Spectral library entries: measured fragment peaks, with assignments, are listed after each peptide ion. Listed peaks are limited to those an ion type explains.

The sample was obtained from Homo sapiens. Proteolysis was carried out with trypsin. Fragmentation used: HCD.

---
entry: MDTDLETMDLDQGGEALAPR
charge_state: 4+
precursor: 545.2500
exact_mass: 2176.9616
peak_mz: [157.134,175.120,185.130,187.073,189.088,201.125,205.102,217.083,219.081,229.120,233.096,243.135,244.095,247.076,255.147,258.110,272.173,314.100,330.169,332.111,343.211,344.149,348.125,360.161,440.737,445.196,456.296,463.152,527.334,548.243,558.222,576.235,656.379,687.264,705.279,713.396,770.422,788.318,806.329,881.453,898.481,1013.507]
intensity: [13,28,9,16,15,28,10,31,8,22,6,7,19,27,17,6,51,6,8,15,100,8,22,7,8,15,83,24,76,9,7,21,19,9,15,22,62,17,12,8,16,17]
annotation: ["int. AL-CO","y1","int. AL","int. GE","int. DT-CO","int. DL-CO","int. TM-CO","int. DT","a2","int. DL","int. TM","int. LE","int. DQ","b2","y2-NH3","int. GEA","y2","int. DTD-H2O","int. TDL","int. DTD","y3","int. DLD","b3","int. MDL","y9-H2O²⁺","int. DTDL","y4","b4","y5","a5","b5-H2O","b5","y6","b6-H2O","b6","y7","y8","b7-H2O","b7","y9-NH3","y9","y10"]
Confidence: secure

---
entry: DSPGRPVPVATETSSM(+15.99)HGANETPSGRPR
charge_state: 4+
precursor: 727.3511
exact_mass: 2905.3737
peak_mz: [102.055,169.133,175.071,197.128,203.066,335.193,355.184,385.716,403.711,426.880,453.244,488.763,533.914,567.594,571.288,639.818,644.291,669.376,676.836,677.086,681.341,698.591,698.843,709.362,711.351,711.601,713.331,722.852,723.102,723.348,724.852,756.847,768.372,800.366,818.894,850.891,883.412,883.917,902.106,905.481,915.409,933.934,965.936,969.455,976.521,1001.456]
intensity: [25,28,78,30,37,31,27,85,86,21,28,38,24,29,59,58,35,26,21,33,30,41,44,100,69,74,21,39,81,79,46,37,50,60,74,91,28,33,36,52,43,32,72,30,55,56]
annotation: ["imm. E","int. PV-CO","a2","int. PV","b2","y6²⁺","b7²⁺","y7²⁺","b8²⁺","y12³⁺","b9²⁺","b10²⁺","y15³⁺","y16³⁺","y11²⁺","y12²⁺","y18³⁺","y6","y26⁴⁺","y26⁴⁺ isotope","y13-CH4SO²⁺","y27⁴⁺","y27⁴⁺ isotope","b7","prec-CH4SO⁴⁺","prec-CH4SO⁴⁺ isotope","y13²⁺","prec-H2O⁴⁺","prec-H2O⁴⁺ isotope","prec-H2O⁴⁺ 2nd isotope","y14-CH4SO²⁺","y14²⁺","y15-CH4SO²⁺","y15²⁺","y16-CH4SO²⁺","y16²⁺","b17²⁺","b17²⁺ isotope","y26³⁺","b9","y17²⁺","y18-CH4SO²⁺","y18²⁺","y19-CH4SO²⁺","b10","y19²⁺"]
Confidence: secure